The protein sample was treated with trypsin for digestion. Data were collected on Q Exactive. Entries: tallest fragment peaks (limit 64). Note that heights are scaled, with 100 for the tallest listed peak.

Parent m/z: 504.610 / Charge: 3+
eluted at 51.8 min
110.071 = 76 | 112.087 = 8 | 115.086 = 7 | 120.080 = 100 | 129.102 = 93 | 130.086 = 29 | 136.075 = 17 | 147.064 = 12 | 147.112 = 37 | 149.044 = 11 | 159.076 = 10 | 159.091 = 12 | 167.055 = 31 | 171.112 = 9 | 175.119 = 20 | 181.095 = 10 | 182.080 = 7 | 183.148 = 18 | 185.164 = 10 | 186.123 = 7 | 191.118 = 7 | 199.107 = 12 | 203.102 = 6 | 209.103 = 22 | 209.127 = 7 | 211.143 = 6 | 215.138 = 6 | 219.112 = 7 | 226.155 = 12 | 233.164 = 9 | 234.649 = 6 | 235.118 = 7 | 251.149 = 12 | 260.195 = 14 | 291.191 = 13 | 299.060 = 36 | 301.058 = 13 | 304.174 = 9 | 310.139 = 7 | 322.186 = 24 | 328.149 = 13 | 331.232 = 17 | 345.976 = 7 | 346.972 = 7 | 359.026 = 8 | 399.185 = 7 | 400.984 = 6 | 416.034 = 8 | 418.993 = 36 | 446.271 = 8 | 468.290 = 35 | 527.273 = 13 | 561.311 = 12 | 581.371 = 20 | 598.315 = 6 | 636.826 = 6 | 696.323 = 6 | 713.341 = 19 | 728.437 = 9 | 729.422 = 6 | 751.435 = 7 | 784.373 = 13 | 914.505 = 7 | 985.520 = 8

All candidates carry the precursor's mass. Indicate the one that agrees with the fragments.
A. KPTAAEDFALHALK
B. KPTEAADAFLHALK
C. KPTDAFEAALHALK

B fits best. Matched ions (b and y): 11 for A, 14 for B and 8 for C.

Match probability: 99%
Fragment assignments:
y1	147.112
y2	260.195
y3	331.232
y4	468.290
y4++	234.649
y5	581.371
y5++	291.191
y6	728.437
y8	914.505
b2	226.155
b5	527.273
b6	598.315
b7	713.341
b8	784.373
y1-H2O	129.102
y1-NH3	130.086
b2-NH3	209.127
b7-NH3	696.323
int PT-CO	171.112
int PT-H2O	181.095
int AF-CO	191.118
int PT	199.107
int HA	209.103
int AF	219.112
int LH	251.149
int PTE-H2O	310.139
int LHA	322.186
int PTE	328.149
int PTEA	399.185
immonium H	110.071
immonium F	120.080